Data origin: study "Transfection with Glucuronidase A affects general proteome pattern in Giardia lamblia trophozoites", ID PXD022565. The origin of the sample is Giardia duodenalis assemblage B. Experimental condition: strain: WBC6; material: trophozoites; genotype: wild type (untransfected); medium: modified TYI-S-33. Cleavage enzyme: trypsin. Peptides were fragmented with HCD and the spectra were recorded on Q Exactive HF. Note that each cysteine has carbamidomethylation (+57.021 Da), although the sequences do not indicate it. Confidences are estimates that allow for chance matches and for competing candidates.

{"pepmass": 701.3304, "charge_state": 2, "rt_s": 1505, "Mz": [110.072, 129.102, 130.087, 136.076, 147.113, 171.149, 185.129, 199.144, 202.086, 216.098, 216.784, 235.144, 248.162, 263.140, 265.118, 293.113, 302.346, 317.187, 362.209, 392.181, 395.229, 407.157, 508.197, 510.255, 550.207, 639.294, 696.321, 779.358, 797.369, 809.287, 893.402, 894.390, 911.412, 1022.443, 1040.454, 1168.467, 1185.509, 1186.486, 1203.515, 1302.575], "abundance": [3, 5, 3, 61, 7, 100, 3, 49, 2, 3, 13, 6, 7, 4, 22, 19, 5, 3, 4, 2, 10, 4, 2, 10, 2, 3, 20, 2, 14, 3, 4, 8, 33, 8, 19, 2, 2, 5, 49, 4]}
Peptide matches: {"VVYENTGEDFTK": "almost certain, 99%"}
Mass error: +0.2 ppm | Matched intensity: 93% | Measured neutral mass: 1400.646 Da
Fragment annotation: 147.113 = y1; 248.162 = y2; 395.229 = y3; 510.255 = y4; 639.294 = y5; 696.321 = y6; 797.369 = y7; 911.412 = y8; 1040.454 = y9; 1203.515 = y10; 1302.575 = y11; 199.144 = b2; 362.209 = b3; 129.102 = y1-H2O; 130.087 = y1-NH3; 779.358 = y7-H2O; 893.402 = y8-H2O; 894.390 = y8-NH3; 1022.443 = y9-H2O; 1185.509 = y10-H2O; 1186.486 = y10-NH3; 171.149 = a2; 216.098 = int NT; 235.144 = int VY-CO; 263.140 = int VY; 265.118 = int YE-CO; 293.113 = int YE; 392.181 = int VYE; 407.157 = int YEN; 136.076 = Imm-Y